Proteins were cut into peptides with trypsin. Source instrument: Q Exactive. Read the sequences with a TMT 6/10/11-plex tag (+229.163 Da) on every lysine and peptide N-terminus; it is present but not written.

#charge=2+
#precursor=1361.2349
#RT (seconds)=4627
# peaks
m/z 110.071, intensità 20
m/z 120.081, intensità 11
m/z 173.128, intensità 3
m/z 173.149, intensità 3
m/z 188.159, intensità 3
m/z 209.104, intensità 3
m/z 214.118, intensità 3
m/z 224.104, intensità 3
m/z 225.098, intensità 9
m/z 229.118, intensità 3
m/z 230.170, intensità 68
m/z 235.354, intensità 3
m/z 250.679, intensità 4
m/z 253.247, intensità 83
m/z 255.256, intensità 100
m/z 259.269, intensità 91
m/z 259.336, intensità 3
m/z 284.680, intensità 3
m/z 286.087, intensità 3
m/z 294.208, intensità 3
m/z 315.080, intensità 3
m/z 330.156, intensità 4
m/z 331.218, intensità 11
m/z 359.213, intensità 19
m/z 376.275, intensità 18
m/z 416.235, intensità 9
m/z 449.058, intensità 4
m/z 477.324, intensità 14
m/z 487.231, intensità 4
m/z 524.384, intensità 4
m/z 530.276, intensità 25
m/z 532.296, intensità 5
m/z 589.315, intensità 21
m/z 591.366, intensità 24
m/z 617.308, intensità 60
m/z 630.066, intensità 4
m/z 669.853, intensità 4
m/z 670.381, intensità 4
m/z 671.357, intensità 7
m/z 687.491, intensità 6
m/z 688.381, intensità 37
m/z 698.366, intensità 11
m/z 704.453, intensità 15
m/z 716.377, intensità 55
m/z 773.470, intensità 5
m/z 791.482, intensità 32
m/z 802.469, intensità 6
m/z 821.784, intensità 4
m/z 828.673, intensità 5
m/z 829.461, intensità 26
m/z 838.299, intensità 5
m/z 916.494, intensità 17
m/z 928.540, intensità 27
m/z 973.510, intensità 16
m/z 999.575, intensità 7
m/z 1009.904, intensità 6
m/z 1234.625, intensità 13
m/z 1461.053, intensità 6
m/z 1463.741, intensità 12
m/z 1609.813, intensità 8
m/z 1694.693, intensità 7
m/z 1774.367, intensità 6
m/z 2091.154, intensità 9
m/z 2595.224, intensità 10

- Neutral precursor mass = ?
  Using (m/z − 1.00728) × 2, the mass is 2720.455 Da.

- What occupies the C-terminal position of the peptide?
  K, that is, lysine.

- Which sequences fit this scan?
  1) EGNSVLSGFNVEFLAHSLNTK [99%]

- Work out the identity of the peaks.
  imm(H) (110.071), imm(F) (120.081), internal AH (209.104), internal NV (214.118), internal HS (225.098), internal VE (229.118), cleaved tag (230.170), a(1) (331.218), b(1) (359.213), y(1) (376.275), b(2) (416.235), y(2) (477.324), b(3) (530.276), a(4) (589.315), y(3) (591.366), b(4) (617.308), a(5) (688.381), b(5)-H2O (698.366), y(4) (704.453), b(5) (716.377), y(5)-H2O (773.470), y(5) (791.482), b(6) (829.461), b(7) (916.494), y(6) (928.540), b(8) (973.510), y(7) (999.575), b(10) (1234.625), b(13) (1609.813)

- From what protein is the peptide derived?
  Cupin type-1 domain-containing protein (KIW84_061704, A0A9D4W4Y0, Pisum sativum), residues 232 to 252 (shared; other genes: 2).

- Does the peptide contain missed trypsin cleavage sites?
  There are none.

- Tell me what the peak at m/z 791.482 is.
  Peak at m/z 791.482, assigned y(5): the last 5 residues (SLNTK), charge 1+.